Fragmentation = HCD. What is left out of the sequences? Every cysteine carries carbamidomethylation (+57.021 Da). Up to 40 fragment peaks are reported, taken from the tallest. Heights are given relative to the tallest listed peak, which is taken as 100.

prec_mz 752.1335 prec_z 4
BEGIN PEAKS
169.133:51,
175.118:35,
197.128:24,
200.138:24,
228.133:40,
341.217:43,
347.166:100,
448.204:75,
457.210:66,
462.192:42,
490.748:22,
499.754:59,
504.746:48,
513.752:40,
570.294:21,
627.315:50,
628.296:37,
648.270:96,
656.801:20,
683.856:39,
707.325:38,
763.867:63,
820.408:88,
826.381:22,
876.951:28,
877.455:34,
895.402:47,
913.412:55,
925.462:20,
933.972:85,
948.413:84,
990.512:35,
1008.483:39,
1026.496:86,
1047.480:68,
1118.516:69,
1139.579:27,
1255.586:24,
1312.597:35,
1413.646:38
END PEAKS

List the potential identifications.
1) PVYGHGSQSLINLLLTGHAVSNVWDGDR, very high

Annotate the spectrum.
347.17 -> y3 | 648.27 -> y5 | 820.41 -> y15^2 | 1026.50 -> b10 | 933.97 -> y17^2 | 948.41 -> y8 | 448.20 -> b9-H2O^2 | 1118.52 -> y10 | 1047.48 -> y9 | 457.21 -> b9^2 | 763.87 -> y14^2 | 913.41 -> b9 | 169.13 -> a2 | 627.32 -> b12^2 | 504.75 -> b10-H2O^2 | 895.40 -> b9-H2O | 341.22 -> internal LIN | 462.19 -> y4 | 228.13 -> internal IN | 513.75 -> b10^2 | 1008.48 -> b10-H2O | 683.86 -> b13^2 | 1413.65 -> y13 | 707.33 -> y13^2 | 628.30 -> y11^2 | 175.12 -> y1 | 990.51 -> y18^2 | 1312.60 -> y12 | 877.46 -> y16^2 M+1 | 876.95 -> y16^2 | 1139.58 -> b11 | 1255.59 -> y11 | 197.13 -> b2 | 200.14 -> internal IN-CO | 826.38 -> b8 | 570.29 -> b11^2 | 925.46 -> y17-NH3^2 | 656.80 -> y12^2

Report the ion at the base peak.
Ion: y3. m/z: 347.166. Corresponds to the last 3 residues (GDR), charge 1+.

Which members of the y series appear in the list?
y1, y3, y4, y5, y8, y9, y10, y11, y12, y13, y14, y15, y16, y17 and y18.

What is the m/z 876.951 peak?
m/z: 876.951 | Ion: y16^2 | Description: the last 16 residues (LLLTGHAVSNVWDGDR), charge 2+

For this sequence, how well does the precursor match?
Theoretical m/z = 752.1362, thus error = -3.5 ppm.